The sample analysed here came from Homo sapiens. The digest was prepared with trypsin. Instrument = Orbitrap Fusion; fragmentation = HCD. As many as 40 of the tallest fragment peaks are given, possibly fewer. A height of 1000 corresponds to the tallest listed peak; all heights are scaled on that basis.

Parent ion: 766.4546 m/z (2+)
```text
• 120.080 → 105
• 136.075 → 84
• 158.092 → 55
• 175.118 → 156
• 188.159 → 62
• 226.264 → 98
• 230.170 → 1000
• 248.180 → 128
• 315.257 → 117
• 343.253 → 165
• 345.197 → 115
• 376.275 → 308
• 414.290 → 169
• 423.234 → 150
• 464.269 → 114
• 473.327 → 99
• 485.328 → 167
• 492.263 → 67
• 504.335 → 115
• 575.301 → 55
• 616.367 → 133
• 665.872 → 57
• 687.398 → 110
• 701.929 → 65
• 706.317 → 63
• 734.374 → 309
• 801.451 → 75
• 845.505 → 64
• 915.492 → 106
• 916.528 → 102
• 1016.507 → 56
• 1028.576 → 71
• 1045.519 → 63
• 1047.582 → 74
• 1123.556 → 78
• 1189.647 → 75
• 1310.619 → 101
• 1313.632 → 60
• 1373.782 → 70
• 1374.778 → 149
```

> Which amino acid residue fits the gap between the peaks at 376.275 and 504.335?
Peak-to-peak difference 128.060; matches glutamine (Q), residue mass 128.059.

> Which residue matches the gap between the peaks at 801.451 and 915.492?
They sit 114.041 apart, and that matches asparagine (N) (residue mass 114.043).

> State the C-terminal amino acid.
Lysine [K].

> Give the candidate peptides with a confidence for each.
[+229.1629]-LAAMANNLQK[+229.1629]
Confidence: 0.99
Also possible: nothing close

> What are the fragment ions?
cleaved tag	230.170
a1	315.257
b1	343.253
y1	376.275
b2	414.290
b3	485.328
y2	504.335
b4	616.367
b5	687.398
b6	801.451
y5	845.505
b7	915.492
y6	916.528
b8	1028.576
y7	1047.582
y9	1189.647

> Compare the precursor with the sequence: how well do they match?
Taking 766.4552 as the calculated m/z, the error equals -0.7 ppm.

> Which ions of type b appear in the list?
b1, b2, b3, b4, b5, b6, b7 and b8.

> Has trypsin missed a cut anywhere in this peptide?
Count: 0.